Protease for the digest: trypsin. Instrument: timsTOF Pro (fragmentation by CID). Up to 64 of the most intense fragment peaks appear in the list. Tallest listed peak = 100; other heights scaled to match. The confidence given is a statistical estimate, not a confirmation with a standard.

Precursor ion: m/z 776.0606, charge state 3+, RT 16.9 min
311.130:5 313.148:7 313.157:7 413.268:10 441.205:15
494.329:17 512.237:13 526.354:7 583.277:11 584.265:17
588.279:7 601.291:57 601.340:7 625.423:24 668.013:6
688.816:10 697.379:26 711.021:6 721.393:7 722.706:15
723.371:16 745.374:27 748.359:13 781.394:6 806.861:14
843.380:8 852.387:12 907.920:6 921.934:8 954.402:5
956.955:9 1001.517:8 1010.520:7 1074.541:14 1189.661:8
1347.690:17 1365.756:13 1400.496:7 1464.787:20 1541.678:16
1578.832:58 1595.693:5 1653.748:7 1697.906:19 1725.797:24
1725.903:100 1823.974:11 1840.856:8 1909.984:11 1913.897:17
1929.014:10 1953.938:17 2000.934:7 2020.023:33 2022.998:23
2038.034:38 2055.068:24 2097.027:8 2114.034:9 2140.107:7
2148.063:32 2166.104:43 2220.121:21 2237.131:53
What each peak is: 601.291 = y6; 748.359 = y7 +F; 907.920 = y18²⁺; 1913.897 = y19 +V; 2000.934 = y20 +S; 2114.034 = y21 +L; 413.268 = b4; 625.423 = b6 +VL; 1189.661 = b12; 697.379 = b14²⁺ +GF; 1464.787 = b15 +A; 1578.832 = b16 +N; 1725.903 = b17 +F; 1909.984 = b19 +PS; 2038.034 = b20 +Q; 2166.104 = b21 +Q; 2237.131 = b22 +A; 583.277 = y6-H2O; 584.265 = y6-NH3; 2097.027 = y21-NH3; 494.329 = b5-H2O; 781.394 = b16-NH3²⁺; 2020.023 = b20-H2O; 1010.520 = b20-H2O²⁺; 2148.063 = b21-H2O; 1074.541 = b21-H2O²⁺; 2220.121 = b22-NH3; 1697.906 = a17; 313.148 = int(PSQ); 441.205 = int(PSQQ)
Ranking:
  VLLSVLGNHQGAGFANFPSQQAA, near certain, 99%
Modified residues: none
Matched intensity: 65%
Backbone bonds with an ion: 14 of 22
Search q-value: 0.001
Observed mass: 2325.160 Da
Residues the ladder does not order: V1-L2, G7-A12, G13-F14, P18-S19